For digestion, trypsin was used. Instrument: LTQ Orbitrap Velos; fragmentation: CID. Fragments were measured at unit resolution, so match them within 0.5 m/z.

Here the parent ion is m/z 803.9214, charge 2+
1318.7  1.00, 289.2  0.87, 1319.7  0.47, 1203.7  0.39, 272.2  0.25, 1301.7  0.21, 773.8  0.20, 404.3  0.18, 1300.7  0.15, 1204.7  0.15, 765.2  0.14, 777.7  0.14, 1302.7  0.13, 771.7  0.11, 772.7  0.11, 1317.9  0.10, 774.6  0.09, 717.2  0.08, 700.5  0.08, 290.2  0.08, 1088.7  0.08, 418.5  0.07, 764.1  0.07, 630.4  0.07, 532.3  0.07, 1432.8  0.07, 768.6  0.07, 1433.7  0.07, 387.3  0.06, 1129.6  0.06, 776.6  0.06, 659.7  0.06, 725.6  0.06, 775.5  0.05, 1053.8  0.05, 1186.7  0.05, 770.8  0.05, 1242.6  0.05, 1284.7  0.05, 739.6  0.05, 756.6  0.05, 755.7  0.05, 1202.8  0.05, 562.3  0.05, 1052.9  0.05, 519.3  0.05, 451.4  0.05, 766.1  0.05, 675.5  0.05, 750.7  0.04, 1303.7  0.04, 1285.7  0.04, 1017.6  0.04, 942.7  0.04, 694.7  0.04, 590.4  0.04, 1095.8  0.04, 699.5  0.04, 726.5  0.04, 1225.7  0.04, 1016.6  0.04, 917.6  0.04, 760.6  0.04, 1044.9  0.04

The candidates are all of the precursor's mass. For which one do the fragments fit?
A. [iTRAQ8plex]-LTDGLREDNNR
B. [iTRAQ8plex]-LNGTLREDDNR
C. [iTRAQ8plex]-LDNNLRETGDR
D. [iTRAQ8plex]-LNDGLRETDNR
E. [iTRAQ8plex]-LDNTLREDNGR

Option: B; peptide: [iTRAQ8plex]-LNGTLREDDNR.

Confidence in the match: firm, 99%
Matched peaks: 272.2 y2-NH3, 289.2 y2, 387.3 y3-NH3, 404.3 y3, 418.5 b1, 519.3 y4, 532.3 b2, 630.4 y5-H2O, 717.2 b10²⁺, 942.7 b6-NH3, 1088.7 b7, 1186.7 b8-NH3, 1203.7 b8, 1204.7 b8 M+1, 1300.7 b9-H2O, 1301.7 b9-NH3, 1302.7 b9-NH3 M+1, 1318.7 b9, 1319.7 b9 M+1, 1432.8 b10, 1433.7 b10 M+1